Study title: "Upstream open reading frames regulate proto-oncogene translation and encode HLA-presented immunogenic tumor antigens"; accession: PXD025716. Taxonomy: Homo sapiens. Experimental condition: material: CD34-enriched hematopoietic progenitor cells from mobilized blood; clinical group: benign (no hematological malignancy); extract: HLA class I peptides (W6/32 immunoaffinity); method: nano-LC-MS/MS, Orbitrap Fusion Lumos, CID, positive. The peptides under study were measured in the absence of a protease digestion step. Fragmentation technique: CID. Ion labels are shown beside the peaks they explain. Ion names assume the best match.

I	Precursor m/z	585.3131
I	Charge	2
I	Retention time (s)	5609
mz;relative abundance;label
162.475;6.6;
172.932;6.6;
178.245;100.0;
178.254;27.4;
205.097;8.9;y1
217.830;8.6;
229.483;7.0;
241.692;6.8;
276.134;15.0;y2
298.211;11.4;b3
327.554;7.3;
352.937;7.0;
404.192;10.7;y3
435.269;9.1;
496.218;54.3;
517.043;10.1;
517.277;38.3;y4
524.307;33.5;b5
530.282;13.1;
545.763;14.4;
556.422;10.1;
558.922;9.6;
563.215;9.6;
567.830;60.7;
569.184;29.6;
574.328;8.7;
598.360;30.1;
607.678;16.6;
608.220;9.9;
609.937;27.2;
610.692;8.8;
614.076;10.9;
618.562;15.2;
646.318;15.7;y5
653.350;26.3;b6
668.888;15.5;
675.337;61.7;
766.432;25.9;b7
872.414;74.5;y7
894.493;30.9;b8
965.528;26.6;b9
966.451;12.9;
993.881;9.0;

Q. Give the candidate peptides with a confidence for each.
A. AILPEELQAW [0.99]